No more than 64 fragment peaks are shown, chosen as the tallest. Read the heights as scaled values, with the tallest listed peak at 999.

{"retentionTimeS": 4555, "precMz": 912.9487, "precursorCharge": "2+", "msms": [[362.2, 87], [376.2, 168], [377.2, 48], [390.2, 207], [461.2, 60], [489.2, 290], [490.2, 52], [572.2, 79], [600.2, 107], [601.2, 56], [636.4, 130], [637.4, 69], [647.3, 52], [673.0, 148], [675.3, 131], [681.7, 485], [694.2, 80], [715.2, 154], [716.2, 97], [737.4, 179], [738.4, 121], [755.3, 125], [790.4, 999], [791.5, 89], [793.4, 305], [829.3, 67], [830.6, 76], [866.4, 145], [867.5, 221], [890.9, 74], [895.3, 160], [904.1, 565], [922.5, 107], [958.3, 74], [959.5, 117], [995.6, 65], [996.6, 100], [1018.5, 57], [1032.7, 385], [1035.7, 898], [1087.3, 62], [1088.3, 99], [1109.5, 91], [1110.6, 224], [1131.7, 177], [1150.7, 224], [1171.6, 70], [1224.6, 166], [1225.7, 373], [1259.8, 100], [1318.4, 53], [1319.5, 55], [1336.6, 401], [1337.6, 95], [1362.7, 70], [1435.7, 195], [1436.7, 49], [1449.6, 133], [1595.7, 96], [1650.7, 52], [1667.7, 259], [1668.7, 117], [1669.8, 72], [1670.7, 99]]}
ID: (tmt)-C(cam)VWDIEVQNNYR
Reliability: very high
Modifications: a TMT 6/10/11-plex tag on the N-terminus and carbamidomethylation on C1
Molecular formula: C77[13C]4H122N21[15N]O24S
Precursor error: +0.0 ppm
Share of listed intensity explained: 52%
Bond coverage: 8 of 11
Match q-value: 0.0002
Protein match: Scavenger receptor cysteine-rich domain-containing protein DMBT1 (DMBT1, Q9UGM3)
Stretches of unproven order: Q8-Y11
Fragment ions: y5 694.2, y6 793.4, y7 922.5, y8 1035.7, y9 1150.7, y10 1336.6, y11 1435.7, b1 390.2, b2 489.2, b3 675.3, b4 790.4, b6 1032.7, b7 1131.7, b11 1650.7, y8-NH3 1018.5, y10-NH3 1319.5, a1 362.2, a2 461.2, a3 647.3, precursor-H2O++ 904.1, b2 isotope 490.2, b4 isotope 791.5, y10 isotope 1337.6, y11 isotope 1436.7

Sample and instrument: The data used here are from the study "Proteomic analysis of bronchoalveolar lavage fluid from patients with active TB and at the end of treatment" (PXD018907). Taxonomy: Homo sapiens. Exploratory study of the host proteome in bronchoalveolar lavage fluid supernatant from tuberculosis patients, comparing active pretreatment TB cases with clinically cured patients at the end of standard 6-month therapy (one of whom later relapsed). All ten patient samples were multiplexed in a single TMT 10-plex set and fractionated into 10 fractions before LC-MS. Proteolytic enzyme: trypsin. The instrument was Orbitrap Fusion Lumos, and the fragmentation method was CID. Expect fragment mass errors of up to 0.5 m/z.